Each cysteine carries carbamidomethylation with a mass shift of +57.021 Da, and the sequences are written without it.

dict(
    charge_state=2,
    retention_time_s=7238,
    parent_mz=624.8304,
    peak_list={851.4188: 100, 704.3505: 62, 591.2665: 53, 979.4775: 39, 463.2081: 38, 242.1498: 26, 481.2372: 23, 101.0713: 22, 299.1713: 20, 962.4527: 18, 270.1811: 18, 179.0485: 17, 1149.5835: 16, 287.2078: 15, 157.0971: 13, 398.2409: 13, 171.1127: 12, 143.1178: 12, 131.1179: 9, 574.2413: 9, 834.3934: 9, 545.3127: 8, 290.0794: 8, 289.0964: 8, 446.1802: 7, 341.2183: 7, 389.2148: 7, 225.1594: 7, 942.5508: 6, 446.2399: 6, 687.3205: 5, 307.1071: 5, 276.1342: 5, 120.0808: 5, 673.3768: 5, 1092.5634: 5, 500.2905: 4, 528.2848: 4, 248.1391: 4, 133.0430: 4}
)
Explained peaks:
mz,ion
101.0713,imm(Q)
120.0808,imm(F)
133.0430,imm(C(cam))
143.1178,int(GL-CO)
157.0971,b2+
171.1127,int(GL)
179.0485,y1+
242.1498,int(LQ)
248.1391,int(QF-CO)
270.1811,b3+
276.1342,int(QF)
289.0964,y2-H2O+
290.0794,y2-NH3+
299.1713,int(GLQ)
307.1071,y2+
398.2409,b4+
446.1802,y3-NH3+
446.2399,int(GLQF)
463.2081,y3+
528.2848,b5-NH3+
545.3127,b5+
574.2413,y4-NH3+
591.2665,y4+
687.3205,y5-NH3+
704.3505,y5+
834.3934,y6-NH3+
851.4188,y6+
942.5508,b8+
962.4527,y7-NH3+
979.4775,y7+
1092.5634,y8+
1149.5835,y9+
Best match: VGLQFLQRQC (0.99)
Modified residues: only the fixed ones
Formula: C54H89N17O15S
Precursor error: +1.4 ppm
Share of listed intensity explained: 88%
Cleavages seen: 9 of 9
Protein match: Sterol 26-hydroxylase, mitochondrial (CYP27A1, Q02318)
Species: Homo sapiens
Order not shown by the fragments: none

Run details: The analysed material came from Homo sapiens. Experimental condition: method: Q Exactive, LC-MS/MS. Fragmentation by HCD.